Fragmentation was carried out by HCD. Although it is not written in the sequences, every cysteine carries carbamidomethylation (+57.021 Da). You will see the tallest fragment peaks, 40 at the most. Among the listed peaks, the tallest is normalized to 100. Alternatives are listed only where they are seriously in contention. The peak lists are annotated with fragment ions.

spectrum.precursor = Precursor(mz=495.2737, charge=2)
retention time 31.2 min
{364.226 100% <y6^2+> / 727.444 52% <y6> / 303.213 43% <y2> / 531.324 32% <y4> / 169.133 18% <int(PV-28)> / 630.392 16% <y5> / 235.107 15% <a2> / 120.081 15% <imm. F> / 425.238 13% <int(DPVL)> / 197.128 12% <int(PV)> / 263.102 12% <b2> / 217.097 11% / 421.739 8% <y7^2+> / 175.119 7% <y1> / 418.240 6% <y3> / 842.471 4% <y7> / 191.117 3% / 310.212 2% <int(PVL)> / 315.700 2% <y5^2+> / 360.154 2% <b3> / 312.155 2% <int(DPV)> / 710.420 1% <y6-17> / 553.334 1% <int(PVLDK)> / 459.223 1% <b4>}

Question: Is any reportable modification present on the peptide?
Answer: No, none.

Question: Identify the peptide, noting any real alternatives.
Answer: FDPVLDKR 99%

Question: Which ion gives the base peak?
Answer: Ion: y6^2+. m/z: 364.226. Corresponds to the last 6 residues (PVLDKR), charge 2+.

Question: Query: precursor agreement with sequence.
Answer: With a calculated m/z of 495.2744, the error comes to -1.3 ppm.

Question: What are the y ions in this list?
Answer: y1, y2, y3, y4, y5, y6 and y7.

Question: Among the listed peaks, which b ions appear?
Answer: b2, b3 and b4.